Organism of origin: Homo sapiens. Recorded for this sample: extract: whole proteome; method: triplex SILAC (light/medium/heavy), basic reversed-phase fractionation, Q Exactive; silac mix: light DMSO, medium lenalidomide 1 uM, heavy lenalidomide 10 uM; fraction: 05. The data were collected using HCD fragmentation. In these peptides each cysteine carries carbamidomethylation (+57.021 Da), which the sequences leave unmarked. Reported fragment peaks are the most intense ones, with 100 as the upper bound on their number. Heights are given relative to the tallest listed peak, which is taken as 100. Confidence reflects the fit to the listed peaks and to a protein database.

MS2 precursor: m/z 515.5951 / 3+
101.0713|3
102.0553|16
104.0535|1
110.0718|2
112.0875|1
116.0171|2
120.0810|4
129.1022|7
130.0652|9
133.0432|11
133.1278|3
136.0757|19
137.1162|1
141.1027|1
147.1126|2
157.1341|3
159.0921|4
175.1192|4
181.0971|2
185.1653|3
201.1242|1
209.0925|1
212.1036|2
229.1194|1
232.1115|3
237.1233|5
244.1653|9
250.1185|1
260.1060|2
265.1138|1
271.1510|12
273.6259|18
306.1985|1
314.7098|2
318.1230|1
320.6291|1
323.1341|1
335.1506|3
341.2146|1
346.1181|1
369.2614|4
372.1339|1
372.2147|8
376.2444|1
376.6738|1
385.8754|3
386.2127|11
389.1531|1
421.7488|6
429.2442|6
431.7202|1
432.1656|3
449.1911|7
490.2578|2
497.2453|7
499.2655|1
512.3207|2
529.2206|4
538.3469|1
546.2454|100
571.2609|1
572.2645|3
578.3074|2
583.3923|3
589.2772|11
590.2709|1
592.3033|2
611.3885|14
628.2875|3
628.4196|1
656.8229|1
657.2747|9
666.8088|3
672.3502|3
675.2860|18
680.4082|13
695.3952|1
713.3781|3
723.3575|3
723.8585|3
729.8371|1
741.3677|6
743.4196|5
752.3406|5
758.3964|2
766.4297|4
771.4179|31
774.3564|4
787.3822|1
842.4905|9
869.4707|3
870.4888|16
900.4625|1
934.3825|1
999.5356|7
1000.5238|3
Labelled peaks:
m/z 175.1192: y1 +R
m/z 335.1506: y2 +C
m/z 449.1911: y3 +N
m/z 546.2454: y4 +P
m/z 273.6259: y4^2+
m/z 675.2860: y5 +E
m/z 774.3564: y6 +V
m/z 934.3825: y7 +C
m/z 666.8088: y10^2+ +RLE
m/z 723.3575: y11^2+ +L
m/z 369.2614: b3 +VLR
m/z 611.3885: b5 +LE
m/z 306.1985: b5^2+
m/z 771.4179: b6 +C
m/z 386.2127: b6^2+
m/z 870.4888: b7 +V
m/z 999.5356: b8 +E
m/z 318.1230: y2-NH3
m/z 432.1656: y3-NH3
m/z 529.2206: y4-NH3
m/z 265.1138: y4-NH3^2+
m/z 657.2747: y5-H2O
m/z 185.1653: a2
m/z 583.3923: a5
m/z 743.4196: a6
m/z 842.4905: a7
m/z 201.1242: int(VE-CO)
m/z 212.1036: int(PN)
m/z 229.1194: int(VE)
m/z 232.1115: int(CV-CO)
m/z 260.1060: int(CV)
m/z 372.1339: int(PNC)
m/z 512.3207: int(LRLE)
m/z 102.0553: Imm-E
m/z 112.0875: Imm-R-NH3
m/z 133.0432: Imm-C(cam)
m/z 723.8585: y11^2+ isotope
Assignment: VLRLECVEPNCR (prob. 99%)
Mods: only the fixed ones
Calculated monoisotopic mass: 1543.7599 Da
Cleavages seen: 10 of 11
Neutral mass: 1543.763 Da